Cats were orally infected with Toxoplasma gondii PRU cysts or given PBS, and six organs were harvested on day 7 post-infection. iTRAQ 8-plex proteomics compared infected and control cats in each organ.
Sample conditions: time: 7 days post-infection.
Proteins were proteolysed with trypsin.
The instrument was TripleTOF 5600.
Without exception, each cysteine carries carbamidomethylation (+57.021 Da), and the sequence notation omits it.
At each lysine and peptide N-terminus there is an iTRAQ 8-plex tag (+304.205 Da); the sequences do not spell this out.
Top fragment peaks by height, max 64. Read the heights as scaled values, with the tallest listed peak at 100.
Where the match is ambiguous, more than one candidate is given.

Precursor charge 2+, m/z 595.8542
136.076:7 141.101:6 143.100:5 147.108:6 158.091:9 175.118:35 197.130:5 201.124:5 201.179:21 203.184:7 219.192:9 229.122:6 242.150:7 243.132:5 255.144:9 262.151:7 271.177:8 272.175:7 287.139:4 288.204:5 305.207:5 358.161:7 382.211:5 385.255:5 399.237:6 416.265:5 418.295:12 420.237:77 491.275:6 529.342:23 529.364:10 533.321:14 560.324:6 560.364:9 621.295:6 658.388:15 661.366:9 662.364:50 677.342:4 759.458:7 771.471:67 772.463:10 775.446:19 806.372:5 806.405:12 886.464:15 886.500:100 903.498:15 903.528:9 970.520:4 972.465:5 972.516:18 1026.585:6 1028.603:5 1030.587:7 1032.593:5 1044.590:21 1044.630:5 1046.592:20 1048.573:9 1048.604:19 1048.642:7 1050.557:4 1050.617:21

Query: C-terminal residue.
Residue: arginine (R).

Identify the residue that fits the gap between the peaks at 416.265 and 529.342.
The two peaks differ by 113.077; this matches leucine or isoleucine (L/I), residue mass 113.084.

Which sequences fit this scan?
1. DIELQIR (0.99)

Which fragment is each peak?
420.237: b1
771.471: y6
662.364: b3
175.118: y1
529.342: y4
775.446: b4
903.498: b5
658.388: y5
533.321: b2
158.091: y1-NH3
271.177: y2-NH3
242.150: int LQ
399.237: y3-NH3
288.204: y2
416.265: y3
243.132: int IE

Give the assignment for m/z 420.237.
Peak m/z 420.237 -> b1: the first residue (D), charge 1+.